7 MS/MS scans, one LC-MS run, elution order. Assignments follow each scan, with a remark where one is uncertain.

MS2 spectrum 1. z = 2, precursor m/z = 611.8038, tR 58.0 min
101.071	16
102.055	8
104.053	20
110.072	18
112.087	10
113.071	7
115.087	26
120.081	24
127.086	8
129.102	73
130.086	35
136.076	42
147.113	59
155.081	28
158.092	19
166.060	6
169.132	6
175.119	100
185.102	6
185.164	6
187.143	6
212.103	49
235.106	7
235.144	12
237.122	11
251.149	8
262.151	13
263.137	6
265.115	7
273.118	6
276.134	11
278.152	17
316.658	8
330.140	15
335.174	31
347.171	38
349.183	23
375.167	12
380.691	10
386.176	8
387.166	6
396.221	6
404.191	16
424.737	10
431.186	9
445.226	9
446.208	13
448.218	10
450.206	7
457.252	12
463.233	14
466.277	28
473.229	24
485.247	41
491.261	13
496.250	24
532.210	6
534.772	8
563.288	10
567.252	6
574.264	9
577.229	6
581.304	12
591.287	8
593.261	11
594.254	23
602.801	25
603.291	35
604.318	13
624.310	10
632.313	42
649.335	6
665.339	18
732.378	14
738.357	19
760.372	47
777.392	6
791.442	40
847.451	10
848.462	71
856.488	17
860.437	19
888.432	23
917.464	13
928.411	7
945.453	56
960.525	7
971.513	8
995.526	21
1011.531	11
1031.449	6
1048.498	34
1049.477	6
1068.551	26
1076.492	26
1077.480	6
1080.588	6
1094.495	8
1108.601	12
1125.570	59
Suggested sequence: [+27.9949]-RNSVFQQGMK
Confidence in the match: 0.75
Peaks accounted for:
* 101.071 = immonium Q
* 104.053 = immonium M
* 112.087 = immonium R-NH3
* 120.081 = immonium F
* 129.102 = y1-H2O
* 130.086 = y1-NH3
* 147.113 = y1
* 185.102 = b1
* 278.152 = y2
* 316.658 = b5^2
* 335.174 = y3
* 380.691 = b6^2
* 386.176 = b3
* 404.191 = FQQ internal
* 446.208 = y4-NH3
* 448.218 = NSVF internal
* 457.252 = a4
* 463.233 = y4
* 473.229 = b8^2
* 485.247 = b4
* 574.264 = y5-NH3
* 591.287 = y5
* 602.801 = prec-H2O^2
* 603.291 = prec-NH3^2
* 604.318 = a5
* 632.313 = b5
* 732.378 = a6
* 738.357 = y6
* 760.372 = b6
* 860.437 = a7
* 888.432 = b7
* 928.411 = b8-NH3
* 945.453 = b8
* 1048.498 = a9
* 1076.492 = b9

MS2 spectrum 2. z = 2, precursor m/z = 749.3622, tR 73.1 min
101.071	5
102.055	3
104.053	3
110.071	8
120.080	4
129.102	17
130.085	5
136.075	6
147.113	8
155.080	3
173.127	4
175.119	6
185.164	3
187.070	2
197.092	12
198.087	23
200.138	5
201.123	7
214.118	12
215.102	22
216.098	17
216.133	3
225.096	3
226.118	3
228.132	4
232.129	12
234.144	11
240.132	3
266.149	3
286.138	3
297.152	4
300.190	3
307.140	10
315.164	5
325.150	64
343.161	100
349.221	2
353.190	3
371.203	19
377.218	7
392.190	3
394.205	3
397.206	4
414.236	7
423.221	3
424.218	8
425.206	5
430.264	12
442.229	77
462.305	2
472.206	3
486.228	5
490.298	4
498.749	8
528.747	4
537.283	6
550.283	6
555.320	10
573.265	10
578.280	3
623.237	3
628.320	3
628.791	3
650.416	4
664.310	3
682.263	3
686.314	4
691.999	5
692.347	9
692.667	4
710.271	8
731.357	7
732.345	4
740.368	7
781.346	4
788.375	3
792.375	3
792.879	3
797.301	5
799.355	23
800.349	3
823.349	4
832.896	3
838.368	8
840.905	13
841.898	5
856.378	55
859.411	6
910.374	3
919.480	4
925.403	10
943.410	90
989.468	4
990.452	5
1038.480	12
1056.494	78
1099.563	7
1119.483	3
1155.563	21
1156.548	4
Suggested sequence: [+27.9949]-VSQVLSGPESDHSK
Confidence in the match: 0.85
Peaks accounted for:
* 101.071 = immonium Q
* 102.055 = immonium E
* 110.071 = immonium H
* 129.102 = y1-H2O
* 130.085 = y1-NH3
* 147.113 = y1
* 155.080 = GP internal
* 173.127 = LS-CO internal
* 197.092 = b2-H2O
* 198.087 = SQ-H2O internal
* 200.138 = QV-CO internal
* 201.123 = LS internal
* 215.102 = b2
* 216.098 = SQ internal
* 216.133 = y2-H2O
* 225.096 = HS internal
* 228.132 = QV internal
* 234.144 = y2
* 300.190 = VLS internal
* 315.164 = a3
* 325.150 = b3-H2O
* 343.161 = b3
* 353.190 = y3-H2O
* 371.203 = y3
* 414.236 = a4
* 424.218 = b4-H2O
* 425.206 = b4-NH3
* 442.229 = b4
* 472.206 = y9^2
* 486.228 = y4
* 528.747 = y10^2
* 573.265 = y5
* 578.280 = y11^2
* 781.346 = y7-H2O
* 799.355 = y7
* 838.368 = y8-H2O
* 856.378 = y8
* 925.403 = y9-H2O
* 943.410 = y9
* 1038.480 = y10-H2O
* 1056.494 = y10
* 1155.563 = y11

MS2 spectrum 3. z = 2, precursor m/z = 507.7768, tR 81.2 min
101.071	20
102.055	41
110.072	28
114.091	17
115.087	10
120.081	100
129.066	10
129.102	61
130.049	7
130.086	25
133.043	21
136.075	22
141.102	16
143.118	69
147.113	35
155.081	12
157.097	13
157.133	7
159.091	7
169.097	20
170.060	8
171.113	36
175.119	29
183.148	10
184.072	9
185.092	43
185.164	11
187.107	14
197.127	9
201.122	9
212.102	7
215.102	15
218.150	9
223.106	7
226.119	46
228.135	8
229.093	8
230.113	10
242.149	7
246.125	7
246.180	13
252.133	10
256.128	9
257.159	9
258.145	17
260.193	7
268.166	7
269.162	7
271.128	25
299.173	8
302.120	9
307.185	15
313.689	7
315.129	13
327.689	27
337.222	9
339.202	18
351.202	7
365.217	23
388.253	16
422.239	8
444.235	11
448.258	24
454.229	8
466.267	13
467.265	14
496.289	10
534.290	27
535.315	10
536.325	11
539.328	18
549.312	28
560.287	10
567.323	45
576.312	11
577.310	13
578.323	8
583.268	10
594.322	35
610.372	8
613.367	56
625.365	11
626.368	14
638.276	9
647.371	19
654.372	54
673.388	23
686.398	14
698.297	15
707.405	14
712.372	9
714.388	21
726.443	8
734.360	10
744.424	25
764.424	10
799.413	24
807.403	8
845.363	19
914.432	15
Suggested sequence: [+27.9949]-IEANEALVK
Confidence in the match: 0.40
Peaks accounted for:
* 102.055 = immonium E
* 114.091 = a1
* 129.102 = y1-H2O
* 130.086 = y1-NH3
* 147.113 = y1
* 246.180 = y2
* 271.128 = b2
* 638.276 = b6-H2O
* 673.388 = y6
* 744.424 = y7

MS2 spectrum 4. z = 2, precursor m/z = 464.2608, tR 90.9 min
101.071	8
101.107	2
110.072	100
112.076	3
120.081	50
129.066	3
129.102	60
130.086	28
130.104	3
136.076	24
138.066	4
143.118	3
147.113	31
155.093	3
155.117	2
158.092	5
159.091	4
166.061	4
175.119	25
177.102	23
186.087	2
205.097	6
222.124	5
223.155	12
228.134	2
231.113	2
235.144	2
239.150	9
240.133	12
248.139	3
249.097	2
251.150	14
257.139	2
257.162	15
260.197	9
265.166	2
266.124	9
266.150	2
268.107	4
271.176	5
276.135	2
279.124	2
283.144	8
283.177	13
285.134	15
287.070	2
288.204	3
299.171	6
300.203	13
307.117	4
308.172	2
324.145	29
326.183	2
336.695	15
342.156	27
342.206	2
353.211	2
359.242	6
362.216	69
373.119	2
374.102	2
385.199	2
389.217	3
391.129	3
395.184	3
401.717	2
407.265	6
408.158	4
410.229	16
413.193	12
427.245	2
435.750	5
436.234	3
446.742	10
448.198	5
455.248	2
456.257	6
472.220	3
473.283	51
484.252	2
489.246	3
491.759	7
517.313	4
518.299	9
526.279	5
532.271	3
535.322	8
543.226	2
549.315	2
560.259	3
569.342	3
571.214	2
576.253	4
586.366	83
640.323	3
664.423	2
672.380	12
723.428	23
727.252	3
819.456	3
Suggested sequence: GFHLNAIR
Confidence in the match: 0.99
Peaks accounted for:
* 110.072 = immonium H
* 120.081 = immonium F
* 158.092 = y1-NH3
* 175.119 = y1
* 177.102 = a2
* 186.087 = NA internal
* 205.097 = b2
* 223.155 = HL-CO internal
* 228.134 = LN internal
* 251.150 = HL internal
* 257.139 = FH-CO internal
* 271.176 = y2-NH3
* 285.134 = FH internal
* 288.204 = y2
* 299.171 = LNA internal
* 324.145 = b3-H2O
* 342.156 = b3
* 359.242 = y3
* 362.216 = y6^2
* 435.750 = y7^2
* 456.257 = y4-NH3
* 473.283 = y4
* 569.342 = y5-NH3
* 586.366 = y5
* 640.323 = b6
* 723.428 = y6

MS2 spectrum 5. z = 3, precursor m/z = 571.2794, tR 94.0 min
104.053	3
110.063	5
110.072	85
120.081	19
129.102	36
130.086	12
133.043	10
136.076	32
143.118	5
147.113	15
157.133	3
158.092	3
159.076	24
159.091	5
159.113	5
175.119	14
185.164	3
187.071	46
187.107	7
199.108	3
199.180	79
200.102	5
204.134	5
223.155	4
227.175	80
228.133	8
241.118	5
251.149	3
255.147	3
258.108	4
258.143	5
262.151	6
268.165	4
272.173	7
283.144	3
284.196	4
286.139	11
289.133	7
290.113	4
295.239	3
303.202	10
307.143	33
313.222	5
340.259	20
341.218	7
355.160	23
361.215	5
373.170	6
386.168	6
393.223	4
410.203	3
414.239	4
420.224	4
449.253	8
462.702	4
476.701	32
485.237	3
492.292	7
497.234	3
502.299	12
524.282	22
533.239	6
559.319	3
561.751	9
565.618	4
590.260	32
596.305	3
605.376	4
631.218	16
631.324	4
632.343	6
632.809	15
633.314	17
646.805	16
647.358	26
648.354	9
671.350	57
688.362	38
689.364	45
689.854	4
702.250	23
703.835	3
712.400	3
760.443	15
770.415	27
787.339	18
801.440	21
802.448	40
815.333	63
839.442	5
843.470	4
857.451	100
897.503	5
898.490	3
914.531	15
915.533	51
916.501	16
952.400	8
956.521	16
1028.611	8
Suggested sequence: C[+39.9949]SREDAIHLGGLIC[+57.0215]K
Confidence in the match: 0.70
Peaks accounted for:
* 110.072 = immonium H
* 129.102 = y1-H2O
* 130.086 = y1-NH3
* 133.043 = immonium C(cam)
* 147.113 = y1
* 228.133 = LGG internal
* 284.196 = GLI internal
* 289.133 = y2-H2O
* 290.113 = y2-NH3
* 307.143 = y2
* 341.218 = LGGL internal
* 420.224 = y3
* 449.253 = y8^2
* 476.701 = b8^2
* 533.239 = b9^2
* 561.751 = b10^2
* 590.260 = b11^2
* 631.218 = b5
* 646.805 = b12^2
* 647.358 = y6
* 702.250 = b6
* 760.443 = y7
* 787.339 = a7
* 815.333 = b7
* 897.503 = y8
* 952.400 = b8

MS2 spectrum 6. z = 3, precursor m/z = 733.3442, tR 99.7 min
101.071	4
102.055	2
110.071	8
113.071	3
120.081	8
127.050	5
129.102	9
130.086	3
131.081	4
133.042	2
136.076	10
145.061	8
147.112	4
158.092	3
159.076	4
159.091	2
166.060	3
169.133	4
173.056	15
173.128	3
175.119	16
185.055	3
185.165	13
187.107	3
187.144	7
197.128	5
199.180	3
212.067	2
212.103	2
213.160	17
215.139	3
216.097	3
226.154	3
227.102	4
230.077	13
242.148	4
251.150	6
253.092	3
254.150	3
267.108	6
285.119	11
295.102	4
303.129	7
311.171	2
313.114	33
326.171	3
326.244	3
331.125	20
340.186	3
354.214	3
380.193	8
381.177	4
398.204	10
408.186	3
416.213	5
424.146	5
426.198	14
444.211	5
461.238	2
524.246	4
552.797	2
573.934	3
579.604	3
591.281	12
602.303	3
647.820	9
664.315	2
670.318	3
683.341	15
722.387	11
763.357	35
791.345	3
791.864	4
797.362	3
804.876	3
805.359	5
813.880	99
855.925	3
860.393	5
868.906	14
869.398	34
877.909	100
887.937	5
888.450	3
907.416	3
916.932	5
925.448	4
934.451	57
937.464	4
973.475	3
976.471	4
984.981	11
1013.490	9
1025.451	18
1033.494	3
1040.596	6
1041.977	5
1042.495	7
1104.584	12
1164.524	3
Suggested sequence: N[+0.9840]GGTLQTC[+57.0215]ALRPMC[+57.0215]IYGER
Confidence in the match: 0.95
Peaks accounted for:
* 101.071 = immonium Q
* 102.055 = immonium E
* 131.081 = GT-CO internal
* 133.042 = immonium C(cam)
* 136.076 = immonium Y
* 145.061 = a2
* 158.092 = y1-NH3
* 159.076 = GT internal
* 173.056 = b2
* 175.119 = y1
* 187.144 = TL-CO internal
* 197.128 = TL-H2O internal
* 212.067 = b3-H2O
* 215.139 = TL internal
* 216.097 = GGT internal
* 230.077 = b3
* 242.148 = LQ internal
* 303.129 = a4
* 313.114 = b4-H2O
* 331.125 = b4
* 416.213 = a5
* 426.198 = b5-H2O
* 444.211 = b5
* 524.246 = y4
* 591.281 = y9^2
* 647.820 = y10^2
* 683.341 = y11^2
* 763.357 = y12^2
* 797.362 = y6
* 804.876 = y13-H2O^2
* 813.880 = y13^2
* 868.906 = y14-H2O^2
* 869.398 = y14-NH3^2
* 877.909 = y14^2
* 925.448 = y15-H2O^2
* 934.451 = y15^2
* 976.471 = y16-NH3^2
* 984.981 = y16^2
* 1013.490 = y17^2
* 1025.451 = y8
* 1164.524 = y9-NH3

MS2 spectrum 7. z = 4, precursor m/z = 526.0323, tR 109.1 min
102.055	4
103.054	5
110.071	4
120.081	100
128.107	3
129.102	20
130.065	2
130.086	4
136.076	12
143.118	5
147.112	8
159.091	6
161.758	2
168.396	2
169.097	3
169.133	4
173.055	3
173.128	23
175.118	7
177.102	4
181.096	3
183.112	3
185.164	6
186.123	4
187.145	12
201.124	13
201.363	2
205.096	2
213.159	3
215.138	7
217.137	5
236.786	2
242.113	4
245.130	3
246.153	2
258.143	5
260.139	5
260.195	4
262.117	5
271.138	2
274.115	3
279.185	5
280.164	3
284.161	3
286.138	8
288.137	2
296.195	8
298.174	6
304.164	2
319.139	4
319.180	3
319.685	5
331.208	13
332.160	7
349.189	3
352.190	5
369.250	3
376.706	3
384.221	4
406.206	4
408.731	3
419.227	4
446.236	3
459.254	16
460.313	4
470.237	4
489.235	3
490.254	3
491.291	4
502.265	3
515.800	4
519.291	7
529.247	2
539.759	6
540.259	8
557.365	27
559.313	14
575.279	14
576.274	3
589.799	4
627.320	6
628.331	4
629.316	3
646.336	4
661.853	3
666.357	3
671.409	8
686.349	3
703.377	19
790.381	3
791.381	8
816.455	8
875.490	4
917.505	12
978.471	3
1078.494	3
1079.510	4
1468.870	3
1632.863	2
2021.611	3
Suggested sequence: [+57.0215]-YKGIFNGFSITLKEDGVR
Confidence in the match: 0.45
Other contenders: YK[+57.0215]GIFNGFSITLKEDGVR (confidence 0.30)
Peaks accounted for (first sequence):
* 102.055 = immonium E
* 120.081 = immonium F
* 136.076 = immonium Y
* 173.055 = DG internal
* 173.128 = SI-CO internal
* 175.118 = y1
* 177.102 = GF-CO internal
* 183.112 = SI-H2O internal
* 186.123 = KG internal
* 187.145 = IT-CO internal
* 201.124 = SI internal
* 205.096 = GF internal
* 215.138 = IT internal
* 258.143 = KE internal
* 262.117 = FN internal
* 319.139 = FNG internal
* 331.208 = y3
* 332.160 = b2-NH3
* 349.189 = b2
* 352.190 = y6^2
* 406.206 = b3
* 408.731 = y7^2
* 446.236 = y4
* 459.254 = y8^2
* 502.265 = b4-NH3
* 515.800 = y9^2
* 519.291 = b4
* 559.313 = y10^2
* 575.279 = y5
* 666.357 = b5
* 686.349 = y6-NH3
* 703.377 = y6
* 816.455 = y7
* 917.505 = y8

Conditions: The biological source of the sample is Mus musculus. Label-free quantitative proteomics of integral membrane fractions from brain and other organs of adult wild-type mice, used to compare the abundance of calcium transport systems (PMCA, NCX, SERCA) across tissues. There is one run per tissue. The sample: genotype: wild type; material: kidney; extract: integral membrane fraction (carbonate-extracted); time: adult. Digest: trypsin.